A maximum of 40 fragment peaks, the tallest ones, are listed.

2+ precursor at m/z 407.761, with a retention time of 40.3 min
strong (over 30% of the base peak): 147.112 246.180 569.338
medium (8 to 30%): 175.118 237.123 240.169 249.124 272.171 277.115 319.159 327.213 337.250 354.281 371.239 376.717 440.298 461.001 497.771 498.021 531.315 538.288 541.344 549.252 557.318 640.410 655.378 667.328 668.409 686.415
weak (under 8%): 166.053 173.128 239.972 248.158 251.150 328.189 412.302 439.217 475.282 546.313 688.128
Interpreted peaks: y1 = 147.112, y2 = 246.180, b3 = 327.213, a4 = 412.302, b4 = 440.298, a5 = 541.344, b5 = 569.338, a6 = 640.410, b6 = 668.409
Possible peptides:
#1 VRALEVK 0.65
#2 RLGELVK 0.05
#3 other 0.30

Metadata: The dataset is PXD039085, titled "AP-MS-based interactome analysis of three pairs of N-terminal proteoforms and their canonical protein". The sample was taken from Homo sapiens. Cleaved with trypsin. The peptide ions were fragmented by HCD; the mass spectrometer was Q Exactive HF.